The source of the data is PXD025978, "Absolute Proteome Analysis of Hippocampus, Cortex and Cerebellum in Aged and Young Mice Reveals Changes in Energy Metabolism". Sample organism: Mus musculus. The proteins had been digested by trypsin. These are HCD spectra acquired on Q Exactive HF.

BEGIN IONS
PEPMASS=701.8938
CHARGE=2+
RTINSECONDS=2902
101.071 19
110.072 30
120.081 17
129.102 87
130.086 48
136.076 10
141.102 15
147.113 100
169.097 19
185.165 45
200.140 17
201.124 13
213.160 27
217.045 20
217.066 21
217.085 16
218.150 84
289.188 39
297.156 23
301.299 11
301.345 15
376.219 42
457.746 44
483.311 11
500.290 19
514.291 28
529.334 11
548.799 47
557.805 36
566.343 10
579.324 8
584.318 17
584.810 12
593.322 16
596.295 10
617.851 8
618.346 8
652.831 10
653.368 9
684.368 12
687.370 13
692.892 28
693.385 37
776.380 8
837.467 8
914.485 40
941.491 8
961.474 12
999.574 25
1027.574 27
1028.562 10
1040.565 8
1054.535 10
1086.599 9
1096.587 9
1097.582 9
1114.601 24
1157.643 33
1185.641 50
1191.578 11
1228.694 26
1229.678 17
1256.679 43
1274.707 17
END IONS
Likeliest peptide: PAQIRFSNISAAK (high)
Theoretical neutral mass: 1401.7728 Da
Share of listed intensity explained: 71%
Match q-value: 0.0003
From protein: T-complex protein 1 subunit delta (Cct4, P80315)
Location: 30-42
Taxon: Mus musculus
Measured neutral mass: 1401.773 Da
Order not fixed by the main ion series: I4-R5, F6-N8
Ions assigned: 147.113 is y1 | 218.150 is y2 | 289.188 is y3 | 376.219 is y4 | 617.851 is y11++ | 653.368 is y12++ | 169.097 is b2 | 297.156 is b3 | 566.343 is b5 | 914.485 is b8 | 457.746 is b8++ | 1027.574 is b9 | 514.291 is b9++ | 1114.601 is b10 | 557.805 is b10++ | 1185.641 is b11 | 593.322 is b11++ | 1256.679 is b12 | 129.102 is y1-H2O | 130.086 is y1-NH3 | 200.140 is y2-H2O | 201.124 is y2-NH3 | 1096.587 is b10-H2O | 1097.582 is b10-NH3 | 548.799 is b10-H2O++ | 584.318 is b11-H2O++ | 584.810 is b11-NH3++ | 141.102 is a2 | 999.574 is a9 | 1086.599 is a10 | 1157.643 is a11 | 692.892 is p-H2O++ | 693.385 is p-NH3++ | 101.071 is immonium Q | 120.081 is immonium F